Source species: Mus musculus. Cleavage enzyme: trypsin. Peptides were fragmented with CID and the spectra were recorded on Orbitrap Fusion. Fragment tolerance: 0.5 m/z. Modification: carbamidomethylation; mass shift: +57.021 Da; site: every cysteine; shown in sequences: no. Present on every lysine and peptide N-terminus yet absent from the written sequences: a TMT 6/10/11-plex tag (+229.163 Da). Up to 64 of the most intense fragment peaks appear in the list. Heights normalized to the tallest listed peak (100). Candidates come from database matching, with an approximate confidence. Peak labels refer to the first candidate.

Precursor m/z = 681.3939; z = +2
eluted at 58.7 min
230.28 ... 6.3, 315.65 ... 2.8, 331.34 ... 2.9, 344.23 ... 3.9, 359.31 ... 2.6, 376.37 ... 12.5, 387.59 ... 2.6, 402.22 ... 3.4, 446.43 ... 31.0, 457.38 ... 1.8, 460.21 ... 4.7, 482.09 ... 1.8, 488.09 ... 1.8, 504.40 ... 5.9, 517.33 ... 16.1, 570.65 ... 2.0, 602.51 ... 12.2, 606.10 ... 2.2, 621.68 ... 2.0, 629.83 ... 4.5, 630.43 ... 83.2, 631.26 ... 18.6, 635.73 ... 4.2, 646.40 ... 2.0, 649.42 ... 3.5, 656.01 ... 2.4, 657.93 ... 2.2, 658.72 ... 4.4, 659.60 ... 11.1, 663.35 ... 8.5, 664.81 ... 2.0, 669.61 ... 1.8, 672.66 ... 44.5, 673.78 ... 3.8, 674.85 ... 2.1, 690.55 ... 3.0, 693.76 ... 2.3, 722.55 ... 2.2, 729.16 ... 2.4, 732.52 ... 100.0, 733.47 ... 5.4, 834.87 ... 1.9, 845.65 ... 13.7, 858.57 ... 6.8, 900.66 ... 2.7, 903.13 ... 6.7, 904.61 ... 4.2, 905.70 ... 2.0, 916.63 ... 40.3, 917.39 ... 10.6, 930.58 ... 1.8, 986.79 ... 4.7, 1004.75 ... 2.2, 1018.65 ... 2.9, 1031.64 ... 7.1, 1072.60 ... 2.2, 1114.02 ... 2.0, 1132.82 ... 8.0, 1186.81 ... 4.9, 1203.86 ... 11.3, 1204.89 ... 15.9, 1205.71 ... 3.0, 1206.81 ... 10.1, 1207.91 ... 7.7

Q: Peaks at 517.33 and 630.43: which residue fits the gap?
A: The observed gap, 113.10, agrees with the residue mass of leucine or isoleucine (L/I), 113.08.

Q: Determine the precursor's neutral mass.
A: Subtract 1.00728 from the m/z and multiply the result by 2: 1360.773 Da.

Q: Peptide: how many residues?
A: The peptide has 8 residues.

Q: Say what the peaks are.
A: b1 at 331.34, y1-NH3 at 359.31, y1 at 376.37, b2 at 446.43, y2 at 504.40, b3 at 517.33, a4 at 602.51, b4 at 630.43, b4 iso1 at 631.26, parent-H2O²⁺ at 672.66, y4 at 732.52, y4 iso1 at 733.47, y5 at 845.65, b6 at 858.57, y6 at 916.63, y7 at 1031.64

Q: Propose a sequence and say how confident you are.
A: TDALPMQK
Estimated confidence: near certain

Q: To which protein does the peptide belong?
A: Metalloendopeptidase OMA1, mitochondrial (Oma1, Q9D8H7), residues 498 to 505.